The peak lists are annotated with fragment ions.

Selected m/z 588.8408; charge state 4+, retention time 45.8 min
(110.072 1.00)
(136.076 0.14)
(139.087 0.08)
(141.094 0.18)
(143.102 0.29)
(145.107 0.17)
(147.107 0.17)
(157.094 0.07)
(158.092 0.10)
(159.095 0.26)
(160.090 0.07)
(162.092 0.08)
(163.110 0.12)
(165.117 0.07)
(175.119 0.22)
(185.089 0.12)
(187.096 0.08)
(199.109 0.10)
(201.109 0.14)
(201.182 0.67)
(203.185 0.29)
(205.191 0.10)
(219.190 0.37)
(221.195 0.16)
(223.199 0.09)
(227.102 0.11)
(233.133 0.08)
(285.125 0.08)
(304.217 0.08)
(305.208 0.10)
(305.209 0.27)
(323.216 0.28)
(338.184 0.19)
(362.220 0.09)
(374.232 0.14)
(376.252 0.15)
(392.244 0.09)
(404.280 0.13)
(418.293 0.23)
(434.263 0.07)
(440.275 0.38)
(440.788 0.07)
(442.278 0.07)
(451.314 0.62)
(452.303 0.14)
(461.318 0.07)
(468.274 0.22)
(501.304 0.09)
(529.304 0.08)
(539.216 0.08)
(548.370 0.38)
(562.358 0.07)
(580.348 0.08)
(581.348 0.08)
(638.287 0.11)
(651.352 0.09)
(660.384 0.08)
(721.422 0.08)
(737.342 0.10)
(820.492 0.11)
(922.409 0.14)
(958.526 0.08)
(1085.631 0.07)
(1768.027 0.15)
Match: none found
Neutral mass: 2351.334 Da

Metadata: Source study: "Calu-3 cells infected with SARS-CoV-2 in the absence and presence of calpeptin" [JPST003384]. Taxonomy: Homo sapiens. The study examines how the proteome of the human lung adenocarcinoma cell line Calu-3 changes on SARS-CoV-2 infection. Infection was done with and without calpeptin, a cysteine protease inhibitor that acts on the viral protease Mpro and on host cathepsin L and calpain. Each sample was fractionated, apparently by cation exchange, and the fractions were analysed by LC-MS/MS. Peptides were produced with trypsin as the protease. Instrument for these spectra: TripleTOF 5600.